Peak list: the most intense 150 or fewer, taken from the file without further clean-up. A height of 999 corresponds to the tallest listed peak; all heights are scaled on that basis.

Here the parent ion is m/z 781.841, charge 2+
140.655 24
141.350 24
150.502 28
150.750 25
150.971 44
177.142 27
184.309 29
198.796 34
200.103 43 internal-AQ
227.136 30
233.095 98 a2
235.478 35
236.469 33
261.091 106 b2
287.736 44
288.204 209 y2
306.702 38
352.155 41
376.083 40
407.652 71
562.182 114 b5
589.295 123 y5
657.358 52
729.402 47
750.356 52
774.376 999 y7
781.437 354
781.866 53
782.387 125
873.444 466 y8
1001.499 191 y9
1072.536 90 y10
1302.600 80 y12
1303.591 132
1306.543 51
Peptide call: MEDDAQVGQGEDLR
How sure: 99%
Molecular formula: C61H99N19O27S; Theoretical neutral mass: 1561.6678 Da; Species: Mus musculus; Neutral mass: 1561.667 Da

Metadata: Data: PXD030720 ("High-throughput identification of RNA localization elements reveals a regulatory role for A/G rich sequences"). Biological source: Mus musculus. Digested with trypsin. The measurements were made on Q Exactive HF. The peak lists were processed by MaxQuant, which moves fragments of known charge to their 1+ m/z.